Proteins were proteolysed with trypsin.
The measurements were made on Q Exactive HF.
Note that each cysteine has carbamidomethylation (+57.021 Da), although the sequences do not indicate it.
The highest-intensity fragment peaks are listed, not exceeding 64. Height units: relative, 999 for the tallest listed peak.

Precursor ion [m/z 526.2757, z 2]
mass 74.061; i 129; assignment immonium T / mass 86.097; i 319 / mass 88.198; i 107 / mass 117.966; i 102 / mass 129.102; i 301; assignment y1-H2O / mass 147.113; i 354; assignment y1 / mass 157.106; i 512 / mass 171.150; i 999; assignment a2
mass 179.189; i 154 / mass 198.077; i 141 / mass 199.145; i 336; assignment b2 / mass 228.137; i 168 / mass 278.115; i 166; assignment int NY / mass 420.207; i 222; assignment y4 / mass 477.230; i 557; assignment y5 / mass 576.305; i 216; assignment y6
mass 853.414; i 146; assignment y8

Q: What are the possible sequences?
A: {"VVNYVGGTDK": "almost certain"}

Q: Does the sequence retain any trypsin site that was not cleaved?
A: Missed cleavages: none.

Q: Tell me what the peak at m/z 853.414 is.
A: For m/z 853.414, the assignment is y8: the last 8 residues (NYVGGTDK), charge 1+.